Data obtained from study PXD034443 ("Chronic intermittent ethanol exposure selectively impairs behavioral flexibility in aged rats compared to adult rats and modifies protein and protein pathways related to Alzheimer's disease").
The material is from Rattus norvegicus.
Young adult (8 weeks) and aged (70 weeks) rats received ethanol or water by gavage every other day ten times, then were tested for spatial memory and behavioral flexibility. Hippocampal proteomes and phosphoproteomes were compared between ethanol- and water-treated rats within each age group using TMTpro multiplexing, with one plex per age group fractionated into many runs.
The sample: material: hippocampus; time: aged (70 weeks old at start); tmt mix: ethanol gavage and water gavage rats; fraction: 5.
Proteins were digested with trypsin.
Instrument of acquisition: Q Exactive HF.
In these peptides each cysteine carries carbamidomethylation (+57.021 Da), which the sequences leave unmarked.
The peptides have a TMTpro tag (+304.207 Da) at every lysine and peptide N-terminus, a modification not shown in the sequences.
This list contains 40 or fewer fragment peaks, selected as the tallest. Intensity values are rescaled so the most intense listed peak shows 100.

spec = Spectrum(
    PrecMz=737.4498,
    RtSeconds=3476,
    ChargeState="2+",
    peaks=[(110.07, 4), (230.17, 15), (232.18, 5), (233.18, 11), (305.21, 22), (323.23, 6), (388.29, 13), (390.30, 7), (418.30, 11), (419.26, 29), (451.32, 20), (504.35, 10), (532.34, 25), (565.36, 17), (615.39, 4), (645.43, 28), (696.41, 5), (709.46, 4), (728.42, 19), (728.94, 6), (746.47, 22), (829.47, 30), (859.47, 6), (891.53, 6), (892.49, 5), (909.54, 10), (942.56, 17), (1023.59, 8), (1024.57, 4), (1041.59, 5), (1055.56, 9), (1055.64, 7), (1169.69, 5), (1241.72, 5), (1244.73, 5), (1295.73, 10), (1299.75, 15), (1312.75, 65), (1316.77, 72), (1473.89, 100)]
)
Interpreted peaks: y1 +K (451.32), y2 +N (565.36), y3 +Y (728.42), y4 +T (829.47), y5 +L (942.56), y6 +I (1055.64), b1 +N (419.26), b2 +I (532.34), b3 +L (645.43), b4 +T (746.47), b5 +Y (909.54), b6 +N (1023.59), b5-H2O (891.53), a2 (504.35), precursor-NH3^2 (728.94), precursor (1473.89), intact tag (305.21)
Matches:
  NILTYNK (confident)
Modified residues: only the fixed ones | Calculated mass: 1472.8848 Da | Error: +0.2 ppm | Intensity explained: 56% | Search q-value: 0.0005 | Measured neutral mass: 1472.885 Da | Residues the ladder does not order: none